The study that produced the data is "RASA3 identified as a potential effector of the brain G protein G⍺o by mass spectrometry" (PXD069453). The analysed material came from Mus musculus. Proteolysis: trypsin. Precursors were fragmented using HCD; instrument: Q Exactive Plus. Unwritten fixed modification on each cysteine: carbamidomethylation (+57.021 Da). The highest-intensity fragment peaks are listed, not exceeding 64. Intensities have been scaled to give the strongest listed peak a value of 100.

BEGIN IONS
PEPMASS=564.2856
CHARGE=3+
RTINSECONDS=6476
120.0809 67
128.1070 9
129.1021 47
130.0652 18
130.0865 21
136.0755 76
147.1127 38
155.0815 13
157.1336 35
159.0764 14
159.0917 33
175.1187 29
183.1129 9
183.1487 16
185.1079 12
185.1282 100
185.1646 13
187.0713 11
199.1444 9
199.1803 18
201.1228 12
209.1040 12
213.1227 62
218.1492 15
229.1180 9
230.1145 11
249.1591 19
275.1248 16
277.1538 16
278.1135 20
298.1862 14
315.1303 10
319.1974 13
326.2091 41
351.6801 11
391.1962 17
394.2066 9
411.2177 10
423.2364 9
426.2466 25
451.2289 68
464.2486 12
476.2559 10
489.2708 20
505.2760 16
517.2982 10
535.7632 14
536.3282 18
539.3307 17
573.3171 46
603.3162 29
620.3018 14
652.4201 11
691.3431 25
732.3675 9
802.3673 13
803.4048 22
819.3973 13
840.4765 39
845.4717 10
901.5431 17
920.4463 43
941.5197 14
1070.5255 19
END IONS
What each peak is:
- 147.1127: y1
- 218.1492: y2
- 319.1974: y3
- 505.2760: y4
- 620.3018: y5
- 691.3431: y6
- 819.3973: y7
- 920.4463: y8
- 213.1227: b2
- 326.2091: b3
- 489.2708: b4
- 603.3162: b5
- 129.1021: y1-H2O
- 130.0865: y1-NH3
- 201.1228: y2-NH3
- 802.3673: y7-NH3
- 1070.5255: y10-H2O
- 535.7632: y10-H2O++
- 185.1282: a2
- 159.0764: internal AD-CO
- 187.0713: internal AD
- 230.1145: internal TQ
- 249.1591: internal IY-CO
- 277.1538: internal IY
- 278.1135: internal YN
- 315.1303: internal QAD
- 391.1962: internal IYN
- 136.0755: imm. Y
- 159.0917: imm. W
Peptide: (ac)-AVIYNPATQADWTAK [probable]
Calculated mass: 1689.8362 Da
Intensity explained: 54%
Bonds covered: 12 of 14
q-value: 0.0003
Protein's organism: Mus musculus
Neutral mass: 1689.835 Da
Order not fixed by the main ion series: A1-V2, P6-A7